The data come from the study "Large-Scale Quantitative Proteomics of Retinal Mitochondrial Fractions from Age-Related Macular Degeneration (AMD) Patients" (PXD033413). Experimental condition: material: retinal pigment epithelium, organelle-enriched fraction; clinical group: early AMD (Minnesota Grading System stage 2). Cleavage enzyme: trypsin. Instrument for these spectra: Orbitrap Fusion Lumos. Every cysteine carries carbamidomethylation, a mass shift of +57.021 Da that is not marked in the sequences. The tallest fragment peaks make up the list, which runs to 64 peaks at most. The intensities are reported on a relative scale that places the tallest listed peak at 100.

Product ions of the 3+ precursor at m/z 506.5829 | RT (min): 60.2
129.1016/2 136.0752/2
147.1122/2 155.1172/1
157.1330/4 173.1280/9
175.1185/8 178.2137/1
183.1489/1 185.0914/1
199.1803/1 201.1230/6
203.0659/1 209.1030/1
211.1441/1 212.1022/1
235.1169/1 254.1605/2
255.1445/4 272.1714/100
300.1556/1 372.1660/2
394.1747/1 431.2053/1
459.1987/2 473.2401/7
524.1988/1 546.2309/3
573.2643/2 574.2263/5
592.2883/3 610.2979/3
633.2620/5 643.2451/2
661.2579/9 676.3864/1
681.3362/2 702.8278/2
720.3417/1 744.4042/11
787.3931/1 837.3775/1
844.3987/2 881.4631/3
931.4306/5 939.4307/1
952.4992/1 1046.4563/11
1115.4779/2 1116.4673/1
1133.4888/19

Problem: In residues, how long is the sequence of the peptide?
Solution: It contains 13 residues.

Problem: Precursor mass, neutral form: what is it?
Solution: With 1.00728 as the proton mass, (m/z − 1.00728) × 3 = 1516.727 Da.

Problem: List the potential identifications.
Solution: LSDSYAHPLFDPR
Assignment confidence: 99%

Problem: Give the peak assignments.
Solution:
175.1185	y1 +R
272.1714	y2 +P
744.4042	y6
881.4631	y7 +H
952.4992	y8 +A
702.8278	y12++
201.1230	b2 +LS
254.1605	y2-H2O
255.1445	y2-NH3
173.1280	a2
183.1489	int. PL-CO
203.0659	int. SD
209.1030	int. AH
211.1441	int. PL
235.1169	int. HP
372.1660	int. YAH
459.1987	int. SYAH
473.2401	int. PLFD
136.0752	imm. Y

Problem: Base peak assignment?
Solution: The signal at m/z 272.1714 corresponds to y2, namely the last 2 residues (PR), charge 1+.